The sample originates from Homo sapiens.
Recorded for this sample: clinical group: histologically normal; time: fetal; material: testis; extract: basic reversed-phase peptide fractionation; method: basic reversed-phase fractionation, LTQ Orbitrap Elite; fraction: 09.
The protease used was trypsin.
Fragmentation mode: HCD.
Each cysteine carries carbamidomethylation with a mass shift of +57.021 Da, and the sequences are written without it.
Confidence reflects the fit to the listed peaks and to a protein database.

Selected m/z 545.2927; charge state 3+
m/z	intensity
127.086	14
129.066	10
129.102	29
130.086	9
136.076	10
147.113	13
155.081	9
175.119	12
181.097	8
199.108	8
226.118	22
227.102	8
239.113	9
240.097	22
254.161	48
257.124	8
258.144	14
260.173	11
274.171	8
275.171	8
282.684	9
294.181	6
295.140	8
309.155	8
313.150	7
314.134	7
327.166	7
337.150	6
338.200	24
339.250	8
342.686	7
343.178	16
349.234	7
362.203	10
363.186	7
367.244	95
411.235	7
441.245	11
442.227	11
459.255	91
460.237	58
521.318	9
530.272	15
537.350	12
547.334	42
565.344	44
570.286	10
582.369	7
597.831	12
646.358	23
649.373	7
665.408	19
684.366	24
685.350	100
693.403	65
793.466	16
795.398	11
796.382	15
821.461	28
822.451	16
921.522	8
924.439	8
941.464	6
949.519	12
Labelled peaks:
m/z 685.350: y6+
m/z 367.244: b3+
m/z 459.255: y4+
m/z 693.403: b6+
m/z 254.161: b2+
m/z 565.344: b5+
m/z 547.334: b5-H2O+
m/z 129.102: y1-H2O+
m/z 821.461: b7+
m/z 338.200: b6-H2O++
m/z 226.118: QP internal
m/z 665.408: a6+
m/z 793.466: a7+
m/z 343.178: y6++
m/z 796.382: y7-NH3+
m/z 258.144: y2-NH3+
m/z 147.113: y1+
m/z 949.519: b8+
m/z 175.119: b3-H2O++
m/z 537.350: a5+
m/z 441.245: y4-H2O+
m/z 795.398: y7-H2O+
m/z 442.227: y4-NH3+
m/z 570.286: y5-H2O+
m/z 362.203: y3+
m/z 130.086: y1-NH3+
m/z 295.140: PSQ-H2O internal
m/z 227.102: PQ[Deamidated] internal
m/z 275.171: y2+
m/z 921.522: a8+
m/z 274.171: b5-H2O++
m/z 339.250: a3+
m/z 199.108: PT internal
m/z 257.124: QQ internal
m/z 309.155: PTQ-H2O internal
m/z 924.439: y8-NH3+
m/z 181.097: PT-H2O internal
m/z 349.234: b3-H2O+
m/z 411.235: b7++
m/z 327.166: PTQ internal
m/z 313.150: PSQ internal
m/z 314.134: Q[Deamidated]PS internal
m/z 941.464: y8+
Match: RPLPTQQQPQ[Deamidated]PSQK (prob. 98%)
Molecular formula: C70H116N22O23; Monoisotopic mass: 1632.8584 Da; Precursor mass error: -1.3 ppm; Intensity explained: 76%; Bonds covered: 10 of 13; Observed mass: 1632.856 Da